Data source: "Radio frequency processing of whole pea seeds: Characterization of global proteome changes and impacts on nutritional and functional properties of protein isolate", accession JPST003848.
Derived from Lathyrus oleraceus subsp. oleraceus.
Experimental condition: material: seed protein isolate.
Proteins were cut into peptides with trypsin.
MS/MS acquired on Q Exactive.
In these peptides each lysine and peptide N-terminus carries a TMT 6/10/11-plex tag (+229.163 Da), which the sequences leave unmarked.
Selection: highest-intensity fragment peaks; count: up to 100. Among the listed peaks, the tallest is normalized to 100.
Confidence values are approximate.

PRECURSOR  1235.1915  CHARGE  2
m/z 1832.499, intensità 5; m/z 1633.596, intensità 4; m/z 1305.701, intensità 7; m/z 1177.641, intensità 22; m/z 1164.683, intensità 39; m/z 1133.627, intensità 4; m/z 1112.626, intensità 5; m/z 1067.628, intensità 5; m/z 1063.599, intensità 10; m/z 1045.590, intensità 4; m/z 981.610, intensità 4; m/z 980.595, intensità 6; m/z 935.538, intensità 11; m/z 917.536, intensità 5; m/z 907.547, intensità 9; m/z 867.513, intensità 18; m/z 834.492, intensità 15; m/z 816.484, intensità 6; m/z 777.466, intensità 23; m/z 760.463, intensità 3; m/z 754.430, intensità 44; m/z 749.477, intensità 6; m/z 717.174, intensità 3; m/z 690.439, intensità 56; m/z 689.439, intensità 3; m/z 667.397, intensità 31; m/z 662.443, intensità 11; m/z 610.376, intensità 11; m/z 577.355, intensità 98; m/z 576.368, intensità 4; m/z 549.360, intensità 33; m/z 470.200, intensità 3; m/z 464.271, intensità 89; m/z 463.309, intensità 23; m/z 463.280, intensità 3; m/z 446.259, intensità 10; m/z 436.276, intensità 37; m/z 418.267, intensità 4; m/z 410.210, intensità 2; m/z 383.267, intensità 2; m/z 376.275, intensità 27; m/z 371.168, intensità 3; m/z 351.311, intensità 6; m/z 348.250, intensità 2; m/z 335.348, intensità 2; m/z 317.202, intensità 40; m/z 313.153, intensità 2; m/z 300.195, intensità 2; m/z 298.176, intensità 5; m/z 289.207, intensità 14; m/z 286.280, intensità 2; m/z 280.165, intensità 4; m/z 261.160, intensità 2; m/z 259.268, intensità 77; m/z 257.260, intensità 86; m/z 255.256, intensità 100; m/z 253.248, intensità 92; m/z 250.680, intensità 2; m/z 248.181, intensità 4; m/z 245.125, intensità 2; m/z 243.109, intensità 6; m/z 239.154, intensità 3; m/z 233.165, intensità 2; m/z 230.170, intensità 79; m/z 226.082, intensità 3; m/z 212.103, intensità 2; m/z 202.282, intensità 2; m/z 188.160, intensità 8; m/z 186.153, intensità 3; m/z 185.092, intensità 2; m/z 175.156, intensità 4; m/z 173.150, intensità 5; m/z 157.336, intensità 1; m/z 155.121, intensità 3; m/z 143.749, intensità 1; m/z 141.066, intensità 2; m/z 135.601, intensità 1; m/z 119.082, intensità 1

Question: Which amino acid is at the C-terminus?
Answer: That is lysine (K).

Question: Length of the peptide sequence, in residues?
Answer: Length: 19 residues.

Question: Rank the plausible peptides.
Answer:
- SFLLSGTQNQPSLLSGFSK (high)

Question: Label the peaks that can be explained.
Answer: 185.092 -> internal-PS, 230.170 -> cleaved tag, 233.165 -> internal-FL-CO, 243.109 -> internal-QN, 261.160 -> internal-FL, 280.165 -> internal-PSL-H2O, 289.207 -> a1, 298.176 -> internal-PSL, 313.153 -> internal-QPS, 317.202 -> b1, 371.168 -> internal-QNQ, 376.275 -> y1, 436.276 -> a2, 446.259 -> b2-H2O, 463.309 -> y2, 464.271 -> b2, 549.360 -> a3, 577.355 -> b3, 610.376 -> y3, 662.443 -> a4, 667.397 -> y4, 690.439 -> b4, 749.477 -> a5, 754.430 -> y5, 777.466 -> b5, 816.484 -> b6-H2O, 834.492 -> b6, 867.513 -> y6, 907.547 -> a7, 917.536 -> b7-H2O, 935.538 -> b7, 980.595 -> y7, 1045.590 -> b8-H2O, 1063.599 -> b8, 1067.628 -> y8, 1164.683 -> y9, 1177.641 -> b9, 1305.701 -> b10

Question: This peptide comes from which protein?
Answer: Cupin type-1 domain-containing protein (KIW84_033460, A0A9D5B356, Pisum sativum), residues 157 to 175; number of other genes with the same peptide: 7.

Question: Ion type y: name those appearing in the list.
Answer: y1, y2, y3, y4, y5, y6, y7, y8 and y9.